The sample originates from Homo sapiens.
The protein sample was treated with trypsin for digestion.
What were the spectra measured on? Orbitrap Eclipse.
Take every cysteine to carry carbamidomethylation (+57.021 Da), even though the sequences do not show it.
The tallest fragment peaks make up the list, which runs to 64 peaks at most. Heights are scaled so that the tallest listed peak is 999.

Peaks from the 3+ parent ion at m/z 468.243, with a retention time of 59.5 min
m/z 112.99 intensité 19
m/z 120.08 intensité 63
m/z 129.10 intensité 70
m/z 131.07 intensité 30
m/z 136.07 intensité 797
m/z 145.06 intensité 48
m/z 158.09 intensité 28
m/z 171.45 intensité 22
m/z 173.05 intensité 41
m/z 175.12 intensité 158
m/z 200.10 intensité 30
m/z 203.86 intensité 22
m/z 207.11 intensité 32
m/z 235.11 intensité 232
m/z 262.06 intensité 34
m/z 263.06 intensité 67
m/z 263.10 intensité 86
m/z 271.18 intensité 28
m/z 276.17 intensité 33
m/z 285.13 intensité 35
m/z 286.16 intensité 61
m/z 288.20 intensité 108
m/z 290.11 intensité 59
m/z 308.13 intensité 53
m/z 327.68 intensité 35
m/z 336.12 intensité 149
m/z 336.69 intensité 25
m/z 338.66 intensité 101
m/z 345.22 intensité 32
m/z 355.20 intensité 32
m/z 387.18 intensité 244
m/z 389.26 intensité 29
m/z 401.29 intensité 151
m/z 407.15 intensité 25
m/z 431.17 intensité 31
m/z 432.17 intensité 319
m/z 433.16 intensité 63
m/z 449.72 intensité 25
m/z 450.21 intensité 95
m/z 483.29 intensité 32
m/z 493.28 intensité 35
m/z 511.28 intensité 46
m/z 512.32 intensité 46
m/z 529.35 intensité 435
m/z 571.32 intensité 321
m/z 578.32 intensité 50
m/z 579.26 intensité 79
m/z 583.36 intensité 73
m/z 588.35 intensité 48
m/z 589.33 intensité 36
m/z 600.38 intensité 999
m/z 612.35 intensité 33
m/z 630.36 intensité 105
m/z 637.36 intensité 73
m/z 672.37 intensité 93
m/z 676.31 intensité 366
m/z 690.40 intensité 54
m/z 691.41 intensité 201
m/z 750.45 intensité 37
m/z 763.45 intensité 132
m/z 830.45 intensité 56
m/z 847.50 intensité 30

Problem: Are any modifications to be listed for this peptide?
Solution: The answer is no.

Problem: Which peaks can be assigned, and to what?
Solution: y1 175.12 | y4 450.21 | y5 579.26 | y6 676.31 | y6^2 338.66 | y7^2 387.18 | b2 276.17 | b3 389.26 | b6 630.36 | y1-17 158.09 | b6-18 612.35 | b7-18^2 355.20 | imm. F 120.08

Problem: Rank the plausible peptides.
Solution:
1. FKIPGSPPESMGR, secure, 99%
Probable second peptide in the scan: DGYAQILR [z=2] - b2 173.05 | y2 288.20 | b3 336.12 | y3 401.29 | b4 407.15 | y4 529.35 | y5 600.38 | y6 763.45